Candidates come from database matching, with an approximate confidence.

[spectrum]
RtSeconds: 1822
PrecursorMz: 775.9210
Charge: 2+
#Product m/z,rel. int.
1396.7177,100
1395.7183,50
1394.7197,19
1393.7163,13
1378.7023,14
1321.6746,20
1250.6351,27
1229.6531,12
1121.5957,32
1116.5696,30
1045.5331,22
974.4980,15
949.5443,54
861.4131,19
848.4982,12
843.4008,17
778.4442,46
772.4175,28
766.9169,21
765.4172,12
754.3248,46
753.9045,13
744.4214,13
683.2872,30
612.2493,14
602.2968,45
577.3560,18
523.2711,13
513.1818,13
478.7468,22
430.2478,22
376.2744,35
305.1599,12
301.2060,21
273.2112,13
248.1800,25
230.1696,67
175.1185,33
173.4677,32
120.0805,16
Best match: (+229.16)-AEGDTASLAALFR
Match confidence: very strong, 99%
Mods: a TMT 6/10/11-plex tag on the N-terminus
Elemental formula: C65[13C]4H112N17[15N]O22
Precursor mass error: -1.8 ppm
Explained intensity: 46%
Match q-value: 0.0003
Measured neutral mass: 1549.827 Da
Order taken from the database: G3-D4, A6-S7
Annotation: 175.1185 -> y1; 848.4982 -> y8; 949.5443 -> y9; 1121.5957 -> y11; 1250.6351 -> y12; 301.2060 -> b1; 430.2478 -> b2; 602.2968 -> b4; 861.4131 -> b7; 974.4980 -> b8; 1045.5331 -> b9; 1116.5696 -> b10; 1229.6531 -> b11; 305.1599 -> y2-NH3; 843.4008 -> b7-H2O; 273.2112 -> a1; 766.9169 -> parent-H2O²⁺; 120.0805 -> immonium F; 230.1696 -> whole tag

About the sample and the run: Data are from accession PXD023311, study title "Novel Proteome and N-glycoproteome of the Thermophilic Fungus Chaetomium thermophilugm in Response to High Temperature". Taxonomy: Thermochaetoides thermophila. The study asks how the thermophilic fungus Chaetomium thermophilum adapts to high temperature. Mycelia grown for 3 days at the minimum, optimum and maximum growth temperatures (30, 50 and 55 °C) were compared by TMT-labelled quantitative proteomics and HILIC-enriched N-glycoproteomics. Experimental condition: strain: CGMCC 3.17990; material: mycelium; medium: CCM medium; time: 3 days growth; temperature: 30, 50 and 55 °C mixed in one TMT set; fraction: 4. Cleavage enzyme: trypsin. How were the spectra acquired? On Q Exactive Plus, using HCD.